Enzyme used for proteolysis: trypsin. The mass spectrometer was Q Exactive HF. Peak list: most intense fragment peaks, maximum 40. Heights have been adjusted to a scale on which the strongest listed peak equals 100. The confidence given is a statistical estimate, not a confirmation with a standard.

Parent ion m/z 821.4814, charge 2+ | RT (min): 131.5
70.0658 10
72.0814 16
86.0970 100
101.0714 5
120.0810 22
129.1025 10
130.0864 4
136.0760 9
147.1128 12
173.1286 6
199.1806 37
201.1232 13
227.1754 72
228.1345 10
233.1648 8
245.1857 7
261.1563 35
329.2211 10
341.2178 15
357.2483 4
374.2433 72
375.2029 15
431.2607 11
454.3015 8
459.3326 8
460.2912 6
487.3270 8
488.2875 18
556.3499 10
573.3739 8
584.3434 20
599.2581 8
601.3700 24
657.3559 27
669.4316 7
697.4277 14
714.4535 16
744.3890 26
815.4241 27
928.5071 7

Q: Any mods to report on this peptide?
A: No.

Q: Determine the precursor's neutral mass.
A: A neutral mass of 1640.948 Da follows from (m/z − 1.00728) × 2.

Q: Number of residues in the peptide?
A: It contains 15 residues.

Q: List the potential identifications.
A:
#1 ILFLNLIASPEGINK: almost certain, 99%

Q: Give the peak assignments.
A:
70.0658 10 imm P
72.0814 16 unassigned
86.0970 100 imm L/I
101.0714 5 unassigned
120.0810 22 imm F
129.1025 10 y1-18
130.0864 4 y1-17
136.0760 9 unassigned
147.1128 12 y1
173.1286 6 unassigned
199.1806 37 a2
201.1232 13 unassigned
227.1754 72 b2
228.1345 10 internal LN
233.1648 8 unassigned
245.1857 7 unassigned
261.1563 35 y2
329.2211 10 unassigned
341.2178 15 internal LNL
357.2483 4 unassigned
374.2433 72 b3
375.2029 15 internal FLN
431.2607 11 y4
454.3015 8 internal LNLI
459.3326 8 a4
460.2912 6 unassigned
487.3270 8 b4
488.2875 18 internal LFLN
556.3499 10 unassigned
573.3739 8 a5
584.3434 20 b5-17
599.2581 8 unassigned
601.3700 24 b5
657.3559 27 y6
669.4316 7 unassigned
697.4277 14 b6-17
714.4535 16 b6
744.3890 26 y7
815.4241 27 y8
928.5071 7 y9

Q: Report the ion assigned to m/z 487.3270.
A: m/z 487.3270, ion b4, the first 4 residues (ILFL), charge 1+.

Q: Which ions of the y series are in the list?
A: y1, y2, y4, y6, y7, y8 and y9.